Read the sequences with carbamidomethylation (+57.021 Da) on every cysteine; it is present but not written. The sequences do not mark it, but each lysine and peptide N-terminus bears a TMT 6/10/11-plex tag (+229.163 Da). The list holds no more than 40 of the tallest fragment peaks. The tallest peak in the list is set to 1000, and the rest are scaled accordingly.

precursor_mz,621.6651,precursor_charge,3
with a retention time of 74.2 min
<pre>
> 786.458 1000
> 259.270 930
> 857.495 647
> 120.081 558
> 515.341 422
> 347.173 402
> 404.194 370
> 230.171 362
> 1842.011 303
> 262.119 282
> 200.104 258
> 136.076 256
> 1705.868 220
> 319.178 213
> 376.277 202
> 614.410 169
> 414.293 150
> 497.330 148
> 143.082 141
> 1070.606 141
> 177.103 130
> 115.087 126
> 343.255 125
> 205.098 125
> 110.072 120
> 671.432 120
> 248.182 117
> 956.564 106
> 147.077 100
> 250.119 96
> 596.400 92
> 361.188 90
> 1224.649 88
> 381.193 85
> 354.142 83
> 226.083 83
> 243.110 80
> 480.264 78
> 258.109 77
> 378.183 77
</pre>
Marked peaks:
  147.077 y_1 +Q
  343.255 b_1 +I
  414.293 b_2 +A
  515.341 b_3 +T
  614.410 b_4 +V
  671.432 b_5 +G
  786.458 b_6 +D
  857.495 b_7 +A
  956.564 b_8 +V
  1070.606 b_9 +N
  258.109 y_2-NH3
  497.330 b_3-H2O
  596.400 b_4-H2O
  136.076 immonium Y
  230.171 cleaved tag
Candidate peptides:
#1 IATVGDAVNYIQNQQ | 99%
Modifications: only the fixed ones
Molecular formula: C78[13C]4H132N21[15N]O27
Calculated mass: 1861.9737 Da
Cleavages seen: 10 of 14
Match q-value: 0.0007
Source protein: Acyl carrier protein (acpA, P80643)
Protein positions: 63-77
Organism: Bacillus subtilis
Neutral mass: 1861.973 Da
Order not fixed by the main ion series: Y10-Q14

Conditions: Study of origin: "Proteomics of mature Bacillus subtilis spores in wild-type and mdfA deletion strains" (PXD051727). The sample comes from Bacillus subtilis PY79. The sample: strain: PY79; material: mature spores; extract: high pH reversed-phase peptide fraction; fraction: 5. Protein cleavage by trypsin. The mass spectrometer used for acquisition was Orbitrap Fusion.